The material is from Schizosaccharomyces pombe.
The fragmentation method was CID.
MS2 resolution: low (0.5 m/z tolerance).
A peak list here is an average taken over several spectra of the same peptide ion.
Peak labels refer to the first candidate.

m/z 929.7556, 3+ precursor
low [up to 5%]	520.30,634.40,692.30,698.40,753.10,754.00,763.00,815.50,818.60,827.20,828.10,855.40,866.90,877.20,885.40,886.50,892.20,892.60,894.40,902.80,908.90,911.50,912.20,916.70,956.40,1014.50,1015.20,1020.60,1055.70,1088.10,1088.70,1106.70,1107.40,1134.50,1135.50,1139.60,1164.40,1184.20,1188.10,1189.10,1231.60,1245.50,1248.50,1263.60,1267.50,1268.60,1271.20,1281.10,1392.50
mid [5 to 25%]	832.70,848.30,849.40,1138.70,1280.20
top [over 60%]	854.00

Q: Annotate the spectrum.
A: 520.30 (y5), 698.40 (y13²⁺), 854.00 (y23³⁺), 855.40 (y8), 892.20 (y24³⁺), 1088.10 (y19²⁺), 1138.70 (y20²⁺), 1188.10 (y21²⁺), 1267.50 (y12), 1268.60 (y12+i), 1280.20 (y23²⁺)

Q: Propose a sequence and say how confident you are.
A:
#1 IDPSVTM[+15.9949]M[+15.9949]QVEEKPDVTYGDVGGC[+57.0215]K (prob. 99%)

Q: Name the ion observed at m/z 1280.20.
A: What appears at m/z 1280.20 is y23²⁺, namely the last 23 residues (PSVTMMQVEEKPDVTYGDVGGCK), charge 2+.

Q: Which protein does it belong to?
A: 26S proteasome regulatory subunit 7 homolog (rpt1, O42931), residues 161 to 185.